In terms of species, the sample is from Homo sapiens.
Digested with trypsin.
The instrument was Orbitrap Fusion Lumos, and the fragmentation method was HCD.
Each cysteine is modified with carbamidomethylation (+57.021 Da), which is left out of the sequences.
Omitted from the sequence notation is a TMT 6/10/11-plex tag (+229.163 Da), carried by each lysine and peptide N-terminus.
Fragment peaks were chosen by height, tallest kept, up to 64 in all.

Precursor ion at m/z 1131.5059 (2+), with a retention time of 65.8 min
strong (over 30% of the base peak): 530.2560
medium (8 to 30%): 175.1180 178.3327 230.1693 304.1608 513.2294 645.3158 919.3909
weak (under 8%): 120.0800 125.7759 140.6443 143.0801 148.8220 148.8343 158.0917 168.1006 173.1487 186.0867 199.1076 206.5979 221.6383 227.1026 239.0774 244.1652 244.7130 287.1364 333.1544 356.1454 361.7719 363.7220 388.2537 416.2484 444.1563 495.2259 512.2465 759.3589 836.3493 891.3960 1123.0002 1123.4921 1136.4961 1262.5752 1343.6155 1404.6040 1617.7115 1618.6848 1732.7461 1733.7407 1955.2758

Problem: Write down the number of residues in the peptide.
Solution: Number of residues: 16.

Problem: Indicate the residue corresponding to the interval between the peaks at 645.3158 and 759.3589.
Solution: It works out to 114.0431, which fits asparagine (N) (residue mass 114.0429).

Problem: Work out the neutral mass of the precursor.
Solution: The m/z less the proton mass (1.00728), all multiplied by 2, is 2260.997 Da.

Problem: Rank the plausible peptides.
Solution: WNDNCPSWNTIDPEER, 99%

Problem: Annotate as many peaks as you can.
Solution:
* 175.1180 = y1 +R
* 304.1608 = y2 +E
* 530.2560 = y4 +PE
* 1343.6155 = y11
* 416.2484 = b1 +W
* 645.3158 = b3 +ND
* 759.3589 = b4 +N
* 919.3909 = b5 +C
* 1617.7115 = b11
* 1732.7461 = b12 +D
* 158.0917 = y1-NH3
* 287.1364 = y2-NH3
* 512.2465 = y4-H2O
* 513.2294 = y4-NH3
* 388.2537 = a1
* 891.3960 = a5
* 1123.0002 = parent-NH3^2
* 199.1076 = int PE-CO
* 227.1026 = int PE
* 356.1454 = int PEE
* 230.1693 = tag ion
* 1733.7407 = b12 iso1

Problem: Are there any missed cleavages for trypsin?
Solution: No, none.

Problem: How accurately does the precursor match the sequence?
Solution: Since the calculated m/z is 1131.5078, the error works out to -1.7 ppm.

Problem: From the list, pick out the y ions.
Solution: y1, y2, y4 and y11.

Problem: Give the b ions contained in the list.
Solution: b1, b3, b4, b5, b11 and b12.